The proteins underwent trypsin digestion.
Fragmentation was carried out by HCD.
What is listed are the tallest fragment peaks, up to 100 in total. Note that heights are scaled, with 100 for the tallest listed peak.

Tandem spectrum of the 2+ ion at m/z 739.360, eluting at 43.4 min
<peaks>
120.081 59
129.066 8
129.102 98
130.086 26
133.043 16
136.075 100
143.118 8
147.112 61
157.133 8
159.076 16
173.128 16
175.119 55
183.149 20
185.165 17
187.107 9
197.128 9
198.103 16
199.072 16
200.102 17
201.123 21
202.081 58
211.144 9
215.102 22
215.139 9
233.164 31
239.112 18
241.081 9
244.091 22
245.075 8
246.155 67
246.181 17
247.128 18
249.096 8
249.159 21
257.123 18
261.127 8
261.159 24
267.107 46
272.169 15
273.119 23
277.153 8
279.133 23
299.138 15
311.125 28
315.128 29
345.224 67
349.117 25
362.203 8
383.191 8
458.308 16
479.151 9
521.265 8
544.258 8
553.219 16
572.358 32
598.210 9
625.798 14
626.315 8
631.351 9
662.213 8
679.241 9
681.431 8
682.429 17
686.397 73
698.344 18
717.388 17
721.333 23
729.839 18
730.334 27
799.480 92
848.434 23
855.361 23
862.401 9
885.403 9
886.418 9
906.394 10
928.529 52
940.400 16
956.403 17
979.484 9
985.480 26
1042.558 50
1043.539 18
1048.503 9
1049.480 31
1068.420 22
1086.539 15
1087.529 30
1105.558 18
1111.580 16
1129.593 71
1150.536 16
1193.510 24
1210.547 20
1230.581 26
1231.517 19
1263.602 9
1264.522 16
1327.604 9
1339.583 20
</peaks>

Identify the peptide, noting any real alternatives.
SGGM[Oxidation]SNELNNIVAR
Confidence in the match: 99%

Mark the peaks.
  799.480 y7
  686.397 y6
  1129.593 y10
  246.155 y2
  345.224 y3
  202.081 b3
  175.119 y1
  928.529 y8
  1042.558 y9
  572.358 y5
  349.117 b4
  956.403 b10-CH4SO
  458.308 y4
  1111.580 y10-H2O
  679.241 b7
  662.213 b7-NH3

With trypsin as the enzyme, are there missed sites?
There are none.

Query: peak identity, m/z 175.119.
The identity of the m/z 175.119 peak is y1: the last residue (R), charge 1+.